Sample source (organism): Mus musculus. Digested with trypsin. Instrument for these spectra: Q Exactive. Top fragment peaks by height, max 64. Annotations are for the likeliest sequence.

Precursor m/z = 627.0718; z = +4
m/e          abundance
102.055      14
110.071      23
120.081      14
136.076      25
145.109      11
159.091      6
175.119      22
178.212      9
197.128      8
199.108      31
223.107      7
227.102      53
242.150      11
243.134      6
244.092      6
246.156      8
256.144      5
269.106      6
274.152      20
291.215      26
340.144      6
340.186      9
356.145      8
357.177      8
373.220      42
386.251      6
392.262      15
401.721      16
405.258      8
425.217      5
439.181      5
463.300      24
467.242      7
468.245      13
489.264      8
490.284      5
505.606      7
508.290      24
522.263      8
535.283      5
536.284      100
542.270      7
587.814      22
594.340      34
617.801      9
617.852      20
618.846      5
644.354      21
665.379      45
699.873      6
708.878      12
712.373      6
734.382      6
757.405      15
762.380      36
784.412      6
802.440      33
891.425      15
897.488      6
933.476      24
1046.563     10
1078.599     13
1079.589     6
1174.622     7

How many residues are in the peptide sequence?
The peptide is 20 residues long.

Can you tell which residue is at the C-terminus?
Residue: lysine (K).

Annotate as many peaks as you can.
[(102.055, "imm E"), (110.071, "imm H"), (136.076, "imm Y"), (145.109, "tag ion"), (199.108, "int. TP"), (227.102, "int. PE"), (242.150, "int. LGA"), (243.134, "int. EL"), (246.156, "a1"), (269.106, "int. MH"), (274.152, "b1"), (291.215, "y1"), (340.144, "int. MHA"), (340.186, "int. PEL"), (356.145, "int. PEE"), (373.220, "b2"), (392.262, "y2"), (401.721, "y6^2"), (463.300, "y3"), (467.242, "y7^2"), (468.245, "int. PELGA"), (508.290, "a3"), (536.284, "b3"), (587.814, "y10^2"), (594.340, "y4"), (644.354, "y11^2"), (665.379, "y5"), (699.873, "y12-H2O^2"), (708.878, "y12^2"), (734.382, "a5"), (757.405, "y13^2"), (762.380, "b5"), (802.440, "y6"), (891.425, "b6"), (933.476, "y7"), (1046.563, "y8"), (1174.622, "y10")]

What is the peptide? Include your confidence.
(itraq4)-EVYPEETPELGAIMHAMATK(itraq4)
Conf.: almost certain

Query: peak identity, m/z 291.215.
At m/z 291.215: y1, corresponding to the last residue (K), charge 1+.

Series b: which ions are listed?
b1, b2, b3, b5 and b6.

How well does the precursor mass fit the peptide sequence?
Theory gives m/z 627.0706; the error is then +1.8 ppm.

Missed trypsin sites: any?
There are none.